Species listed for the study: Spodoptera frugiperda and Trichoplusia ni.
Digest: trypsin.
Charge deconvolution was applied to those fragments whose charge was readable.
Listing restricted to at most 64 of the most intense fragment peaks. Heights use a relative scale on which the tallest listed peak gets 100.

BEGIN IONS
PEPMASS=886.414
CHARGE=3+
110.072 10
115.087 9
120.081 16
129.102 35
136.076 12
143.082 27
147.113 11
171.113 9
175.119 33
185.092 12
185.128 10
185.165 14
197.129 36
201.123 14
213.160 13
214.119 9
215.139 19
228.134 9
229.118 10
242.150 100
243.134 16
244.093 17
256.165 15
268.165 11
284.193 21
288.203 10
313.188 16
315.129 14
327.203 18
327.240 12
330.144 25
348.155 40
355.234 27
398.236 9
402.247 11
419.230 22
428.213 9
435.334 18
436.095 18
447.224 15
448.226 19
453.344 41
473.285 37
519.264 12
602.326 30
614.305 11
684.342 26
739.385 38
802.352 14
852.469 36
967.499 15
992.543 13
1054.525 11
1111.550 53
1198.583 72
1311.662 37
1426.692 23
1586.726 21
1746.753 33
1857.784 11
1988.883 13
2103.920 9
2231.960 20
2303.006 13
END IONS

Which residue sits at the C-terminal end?
Arginine, R.

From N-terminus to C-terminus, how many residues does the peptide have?
Length: 25 residues.

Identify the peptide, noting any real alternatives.
AAVLAGADLEC(+57.02)C(+57.02)DLSGSDLHEANLR, almost certain, 99%

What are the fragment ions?
110.072: imm H | 115.087: a2+ | 143.082: b2+ | 171.113: internal-AV | 175.119: y1+ | 185.128: internal-LA | 185.165: internal-VL-CO | 201.123: internal-LS | 213.160: internal-VL | 215.139: internal-LE-CO | 228.134: internal-NL | 229.118: internal-DL | 242.150: b3+ | 243.134: internal-LE | 244.093: internal-GAD | 288.203: y2+ | 313.188: internal-LAGA | 315.129: internal-EAN | 327.240: a4+ | 355.234: b4+ | 402.247: y3+ | 428.213: internal-EANL | 436.095: internal-C(+57.02)C(+57.02)D | 473.285: y4+ | 602.326: y5+ | 739.385: y6+ | 852.469: y7+ | 967.499: y8+ | 1054.525: y9+ | 1111.550: y10+ | 1198.583: y11+ | 1311.662: y12+ | 1426.692: y13+ | 1586.726: y14+ | 1746.753: y15+ | 1857.784: y16-H2O+ | 1988.883: y17+ | 2103.920: y18+ | 2231.960: y20+ | 2303.006: y21+

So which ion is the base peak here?
m/z: 242.150 | Ion: b3+ | Description: the first 3 residues (AAV), charge 1+

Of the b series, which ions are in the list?
b2, b3 and b4.

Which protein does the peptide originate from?
BTB/POZ domain-containing protein KCTD9 (LOC118270680, A0A9R0D6R5, Spodoptera frugiperda), residues 359 to 383 (shared; other genes: 2).

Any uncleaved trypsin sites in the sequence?
None.